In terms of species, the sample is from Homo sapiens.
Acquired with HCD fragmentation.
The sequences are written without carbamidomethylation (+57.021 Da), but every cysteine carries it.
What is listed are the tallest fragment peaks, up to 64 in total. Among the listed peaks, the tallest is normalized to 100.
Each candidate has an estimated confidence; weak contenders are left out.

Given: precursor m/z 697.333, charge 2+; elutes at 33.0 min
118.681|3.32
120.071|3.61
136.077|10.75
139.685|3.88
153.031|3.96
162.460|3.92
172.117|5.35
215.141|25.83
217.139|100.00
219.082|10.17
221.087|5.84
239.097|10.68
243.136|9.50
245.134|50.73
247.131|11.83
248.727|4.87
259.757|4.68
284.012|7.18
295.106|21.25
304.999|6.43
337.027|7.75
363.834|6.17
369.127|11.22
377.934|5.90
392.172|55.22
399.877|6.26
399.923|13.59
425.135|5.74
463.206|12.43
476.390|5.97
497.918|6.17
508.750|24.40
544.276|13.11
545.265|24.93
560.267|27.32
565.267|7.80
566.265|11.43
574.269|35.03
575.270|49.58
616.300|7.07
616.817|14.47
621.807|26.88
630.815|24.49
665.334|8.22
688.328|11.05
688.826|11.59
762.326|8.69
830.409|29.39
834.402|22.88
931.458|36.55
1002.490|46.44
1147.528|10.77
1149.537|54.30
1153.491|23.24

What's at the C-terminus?
The residue is aspartate (D).

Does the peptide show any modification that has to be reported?
Yes. Reportable: oxidation on M3.

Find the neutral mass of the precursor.
A neutral mass of 1392.651 Da follows from (m/z − 1.00728) × 2.

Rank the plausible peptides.
* MIM[Oxidation]ATNRPDTLD	99%

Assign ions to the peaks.
215.141 [internal-TL]; 217.139 [a2]; 219.082 [internal-M[Oxidation]A]; 245.134 [b2]; 247.131 [y2]; 392.172 [b3]; 463.206 [b4]; 560.267 [y5]; 565.267 [b10-18^2]; 566.265 [y10-18^2]; 574.269 [b10^2]; 575.270 [y10^2]; 621.807 [b11-18^2]; 630.815 [b11^2]; 665.334 [precursor-64^2]; 688.328 [precursor-18^2]; 688.826 [precursor-17^2]; 830.409 [y7]; 834.402 [b7]; 931.458 [b8]; 1002.490 [y9]; 1147.528 [b10]; 1149.537 [y10]

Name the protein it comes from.
26S proteasome regulatory subunit 10B (PSMC6, P62333), residues 275 to 286.

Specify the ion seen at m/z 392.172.
The m/z 392.172 peak is b3, meaning the first 3 residues (MIM), charge 1+.

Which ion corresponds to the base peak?
m/z 217.139 is identified as a2, representing the first 2 residues (MI), charge 1+, minus CO.